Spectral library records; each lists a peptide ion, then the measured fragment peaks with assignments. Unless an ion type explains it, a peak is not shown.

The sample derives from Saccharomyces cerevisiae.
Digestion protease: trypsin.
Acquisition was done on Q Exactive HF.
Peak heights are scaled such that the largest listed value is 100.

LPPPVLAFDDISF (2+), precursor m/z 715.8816
120.081   100.0 imm(F)
166.086   90.3 y1
183.149   12.4 a2
195.113   7.0 int PP
197.128   35.0 int PV
201.123   10.7 int IS
211.144   11.4 b2
229.120   6.5 int DI
235.107   9.8 y2-H2O
253.118   44.6 y2
294.181   10.3 int PPV
310.213   12.2 int PVL
391.234   11.7 int PPPV
407.264   8.1 int PPVL
504.319   21.7 b5
575.356   7.9 int PPPVLA
688.441   6.8 b7
1065.562   20.8 b10
Reliability: confident

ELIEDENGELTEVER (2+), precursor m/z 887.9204
175.119   44.9 y1
215.139   100.0 a2
225.123   21.8 b2-H2O
243.134   86.6 b2
301.114   22.6 int ENG
358.160   15.9 int IED
403.230   25.4 y3
633.317   24.9 y5
746.403   32.4 y6
875.446   8.1 y7
932.466   35.5 y8
1046.508   30.9 y9
1175.554   26.5 y10
1290.574   33.0 y11
1419.626   35.8 y12
Reliability: confident

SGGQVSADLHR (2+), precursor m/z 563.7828
88.040   6.9 imm(D)
101.071   39.8 imm(Q)
110.072   38.4 imm(H)
117.066   7.3 a2
145.061   46.5 b2
158.093   7.5 y1-NH3
175.119   65.7 y1
243.109   16.6 int GGQ
274.103   11.7 int SAD
330.140   25.1 b4
425.262   66.4 y3
540.290   12.4 y4
611.327   14.6 y5
698.358   100.0 y6
797.428   38.4 y7
Reliability: confident

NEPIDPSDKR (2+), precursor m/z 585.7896
84.081   7.8 imm(K-NH3)
86.097   9.5 imm(L/I)
102.055   13.9 imm(E)
175.119   23.2 y1
183.149   49.1 int PI-CO
211.144   18.9 int PI
216.098   27.2 a2
226.082   9.0 b2-H2O
244.093   12.0 b2
286.187   2.5 y2-NH3
300.118   6.3 int DPS
303.214   72.3 y2
326.171   34.7 int PID
341.145   2.9 b3
464.249   2.9 y8^2+
602.325   100.0 y5
625.283   2.3 int PIDPSD
717.351   17.1 y6
830.432   7.5 y7
927.490   14.4 y8
Reliability: confident